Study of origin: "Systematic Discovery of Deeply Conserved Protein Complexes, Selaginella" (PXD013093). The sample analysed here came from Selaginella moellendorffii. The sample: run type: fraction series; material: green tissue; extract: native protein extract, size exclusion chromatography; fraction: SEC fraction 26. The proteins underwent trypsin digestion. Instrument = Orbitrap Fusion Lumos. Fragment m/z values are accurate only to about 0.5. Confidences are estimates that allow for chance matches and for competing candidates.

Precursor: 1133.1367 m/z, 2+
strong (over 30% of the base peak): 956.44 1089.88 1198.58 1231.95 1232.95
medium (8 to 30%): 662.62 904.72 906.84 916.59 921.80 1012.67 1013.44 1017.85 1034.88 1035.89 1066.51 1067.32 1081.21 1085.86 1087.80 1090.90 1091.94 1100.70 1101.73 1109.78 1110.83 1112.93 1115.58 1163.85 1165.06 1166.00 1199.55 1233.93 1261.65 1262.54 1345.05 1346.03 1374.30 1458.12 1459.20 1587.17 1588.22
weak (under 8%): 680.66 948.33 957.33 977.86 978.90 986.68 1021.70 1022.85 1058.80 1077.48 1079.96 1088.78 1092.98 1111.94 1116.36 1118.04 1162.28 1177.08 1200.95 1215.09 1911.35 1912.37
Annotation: [(906.84, "y8"), (1021.70, "y9"), (1231.95, "y11"), (1345.05, "y12"), (1458.12, "y13"), (1587.17, "y14"), (1911.35, "y17"), (956.44, "y17++"), (921.80, "b8"), (1034.88, "b9"), (662.62, "b6-NH3"), (904.72, "b8-NH3"), (1017.85, "b9-NH3"), (1232.95, "y11 isotope"), (1346.03, "y12 isotope"), (1459.20, "y13 isotope"), (1588.22, "y14 isotope"), (1912.37, "y17 isotope")]
Top hit: QILPNIEIIPIDYANAAIQR (90%)
Molecular formula: C103H169N27O30 | Matched intensity: 41% | Backbone bonds with an ion: 7 of 19 | Neutral mass: 2264.259 Da | Order not shown by the fragments: Q1-L3, P4-I6, P10-I11, Y13-R20